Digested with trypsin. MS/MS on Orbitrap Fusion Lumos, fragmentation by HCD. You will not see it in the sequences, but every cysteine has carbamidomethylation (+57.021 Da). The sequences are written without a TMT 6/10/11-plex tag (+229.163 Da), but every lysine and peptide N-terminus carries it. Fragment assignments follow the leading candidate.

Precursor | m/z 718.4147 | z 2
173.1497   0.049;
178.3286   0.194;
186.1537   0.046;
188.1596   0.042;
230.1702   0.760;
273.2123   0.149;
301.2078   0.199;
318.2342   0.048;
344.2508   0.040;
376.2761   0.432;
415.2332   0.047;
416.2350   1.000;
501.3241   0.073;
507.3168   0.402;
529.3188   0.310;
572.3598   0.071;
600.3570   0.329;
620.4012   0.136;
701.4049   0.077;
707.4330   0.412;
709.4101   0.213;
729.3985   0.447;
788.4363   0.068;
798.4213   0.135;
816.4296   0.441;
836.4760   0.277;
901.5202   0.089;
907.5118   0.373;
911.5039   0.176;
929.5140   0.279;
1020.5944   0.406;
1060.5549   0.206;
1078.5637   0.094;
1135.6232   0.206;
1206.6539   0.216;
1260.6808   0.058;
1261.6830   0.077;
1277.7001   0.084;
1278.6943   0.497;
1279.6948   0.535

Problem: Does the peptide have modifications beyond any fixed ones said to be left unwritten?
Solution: None to report.

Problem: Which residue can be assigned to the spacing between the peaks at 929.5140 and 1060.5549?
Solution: Difference 131.0409, in line with methionine (M) (residue mass 131.0405).

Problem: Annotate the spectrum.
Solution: 376.2761 y1 +K, 507.3168 y2 +M, 620.4012 y3 +L, 707.4330 y4 +S, 836.4760 y5 +E, 600.3570 b3 +QEL, 729.3985 b4 +E, 816.4296 b5 +S, 929.5140 b6 +L, 1060.5549 b7 +M, 798.4213 b5-H2O, 911.5039 b6-H2O, 572.3598 a3, 701.4049 a4, 788.4363 a5, 901.5202 a6, 709.4101 precursor-H2O 2+, 230.1702 whole tag

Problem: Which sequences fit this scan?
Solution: QELESLMK, 99%

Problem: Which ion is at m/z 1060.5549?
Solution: Peak at m/z 1060.5549, assigned b7: the first 7 residues (QELESLM), charge 1+.